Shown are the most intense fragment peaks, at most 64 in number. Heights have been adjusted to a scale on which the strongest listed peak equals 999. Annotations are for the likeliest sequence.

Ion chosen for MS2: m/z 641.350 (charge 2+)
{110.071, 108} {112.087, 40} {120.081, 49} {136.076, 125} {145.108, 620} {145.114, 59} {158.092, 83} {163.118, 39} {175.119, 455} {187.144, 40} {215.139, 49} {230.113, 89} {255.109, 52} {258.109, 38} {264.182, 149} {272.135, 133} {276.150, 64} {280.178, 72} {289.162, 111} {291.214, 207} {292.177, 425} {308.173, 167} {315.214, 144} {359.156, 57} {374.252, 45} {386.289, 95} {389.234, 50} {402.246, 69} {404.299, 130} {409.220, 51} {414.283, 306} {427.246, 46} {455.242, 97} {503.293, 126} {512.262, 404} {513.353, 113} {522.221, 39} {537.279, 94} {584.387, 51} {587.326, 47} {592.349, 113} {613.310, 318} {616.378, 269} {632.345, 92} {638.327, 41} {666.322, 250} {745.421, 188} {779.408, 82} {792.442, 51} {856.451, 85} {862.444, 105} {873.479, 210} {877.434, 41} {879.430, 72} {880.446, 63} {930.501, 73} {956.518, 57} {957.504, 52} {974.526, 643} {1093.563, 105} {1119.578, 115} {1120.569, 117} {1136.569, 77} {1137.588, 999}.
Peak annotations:
175.12  y1 +R
289.16  y2 +N
402.25  y3 +L
503.29  y4 +T
616.38  y5 +L
745.42  y6 +E
873.48  y7 +Q
974.53  y8 +T
308.17  b1 +(itraq4)-Y
409.22  b2 +T
537.28  b3 +Q
666.32  b4 +E
779.41  b5 +L
880.45  b6 +T
158.09  y1-NH3
272.14  y2-NH3
856.45  y7-NH3
956.52  y8-H2O
957.50  y8-NH3
862.44  b6-H2O
280.18  a1
638.33  a4
632.35  precursor-H2O²⁺
359.16  internal TQE
112.09  imm. R-NH3
136.08  imm. Y
145.11  cleaved tag
Candidates, best first:
#1 (itraq4)-YTQELTLNR (0.99)
Formula: C53[13C]3H92N15[15N]O18

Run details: Species: Mus musculus. Recorded for this sample: material: sperm; itraq mix: Cmtm4 knockout and wild type. The protease used was trypsin. Acquisition was done on Q Exactive.